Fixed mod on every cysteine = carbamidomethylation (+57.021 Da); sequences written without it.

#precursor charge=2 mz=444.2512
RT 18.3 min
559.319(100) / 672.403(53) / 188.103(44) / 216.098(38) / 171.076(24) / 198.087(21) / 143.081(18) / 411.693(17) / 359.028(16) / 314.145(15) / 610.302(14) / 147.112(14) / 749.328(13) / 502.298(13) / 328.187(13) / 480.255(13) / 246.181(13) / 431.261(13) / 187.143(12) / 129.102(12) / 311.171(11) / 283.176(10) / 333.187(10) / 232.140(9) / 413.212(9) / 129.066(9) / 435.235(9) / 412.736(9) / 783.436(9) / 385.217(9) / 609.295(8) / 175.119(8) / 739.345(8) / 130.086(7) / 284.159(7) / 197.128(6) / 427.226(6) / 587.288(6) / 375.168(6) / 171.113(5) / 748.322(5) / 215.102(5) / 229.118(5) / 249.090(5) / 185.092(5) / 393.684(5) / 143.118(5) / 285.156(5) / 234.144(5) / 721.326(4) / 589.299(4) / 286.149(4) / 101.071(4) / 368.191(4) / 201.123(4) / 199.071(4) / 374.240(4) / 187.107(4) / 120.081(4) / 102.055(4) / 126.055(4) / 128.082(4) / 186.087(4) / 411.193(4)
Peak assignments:
* 147.112 = y1 +K
* 246.181 = y2 +V
* 374.240 = y4 +GA
* 431.261 = y5 +G
* 502.298 = y6 +A
* 559.319 = y7 +G
* 672.403 = y8 +L
* 216.098 = b2 +NT
* 129.102 = y1-18
* 130.086 = y1-17
* 198.087 = b2-18
* 199.071 = b2-17
* 311.171 = b3-18
* 368.191 = b4-18
* 188.103 = a2
* 101.071 = internal GA-28
* 129.066 = internal GA
* 143.118 = internal LG-28
* 171.113 = internal LG
* 186.087 = internal GAG
* 285.156 = internal GGAV
Peptide call: NTLGAGGAVK (confident, 99%)
Error: +0.7 ppm
Backbone bonds with an ion: 7 of 9
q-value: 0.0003
Protein: SUI1 domain-containing protein (MARPO_0055s0060, A0A2R6WVD0)
Protein positions: 138-147
Taxon: Marchantia polymorpha
Neutral mass: 886.488 Da
Residues the ladder does not order: N1-T2, G7-A8

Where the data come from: Species: Marchantia polymorpha. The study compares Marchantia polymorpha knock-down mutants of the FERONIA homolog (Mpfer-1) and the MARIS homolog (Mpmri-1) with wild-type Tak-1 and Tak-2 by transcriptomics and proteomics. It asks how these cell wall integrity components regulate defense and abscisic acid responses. Sample conditions: run type: fraction series; material: thallus with rhizoids; pooled conditions: Tak-1, Tak-2, Mpfer-1, Mpmri-1; extract: strong cation exchange fractionation; fraction: SCX fraction 5. Digestion protease: trypsin. Data were collected with HCD fragmentation on Q Exactive Plus.